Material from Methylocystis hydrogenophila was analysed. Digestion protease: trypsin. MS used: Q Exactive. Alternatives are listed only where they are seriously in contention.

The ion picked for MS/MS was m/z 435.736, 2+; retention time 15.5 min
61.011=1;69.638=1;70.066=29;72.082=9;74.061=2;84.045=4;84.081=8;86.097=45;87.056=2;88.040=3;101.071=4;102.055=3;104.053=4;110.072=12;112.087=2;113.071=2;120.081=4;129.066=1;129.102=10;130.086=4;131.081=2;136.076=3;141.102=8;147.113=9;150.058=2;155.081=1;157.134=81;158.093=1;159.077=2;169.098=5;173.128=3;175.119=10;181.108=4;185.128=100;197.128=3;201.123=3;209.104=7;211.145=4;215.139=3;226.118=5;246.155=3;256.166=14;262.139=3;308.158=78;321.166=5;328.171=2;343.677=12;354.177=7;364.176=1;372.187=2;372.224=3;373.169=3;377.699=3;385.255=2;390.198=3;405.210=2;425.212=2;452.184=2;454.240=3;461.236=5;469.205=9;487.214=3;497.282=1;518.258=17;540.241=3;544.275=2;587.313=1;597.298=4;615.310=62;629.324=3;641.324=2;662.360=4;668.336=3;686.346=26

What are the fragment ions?
y1 at 147.11; y2 at 262.14; y3 at 390.20; y4 at 461.24; y5 at 518.26; y6 at 615.31; y6++ at 308.16; y7 at 686.35; y7++ at 343.68; b2 at 185.13; b3 at 256.17; y1-H2O at 129.10; y1-NH3 at 130.09; y3-H2O at 372.19; y3-NH3 at 373.17; y6-H2O at 597.30; y7-H2O at 668.34; a2 at 157.13; int. GA at 129.07; int. AP-CO at 141.10; int. PG at 155.08; int. AP at 169.10; int. APG at 226.12; int. PGAQ at 354.18; int. PGAQD at 469.21; immonium P at 70.07; immonium Q-NH3 at 84.05; immonium K-NH3 at 84.08; immonium L/I at 86.10; immonium D at 88.04; immonium Q at 101.07

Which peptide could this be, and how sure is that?
ALAPGAQDK [high, 99%]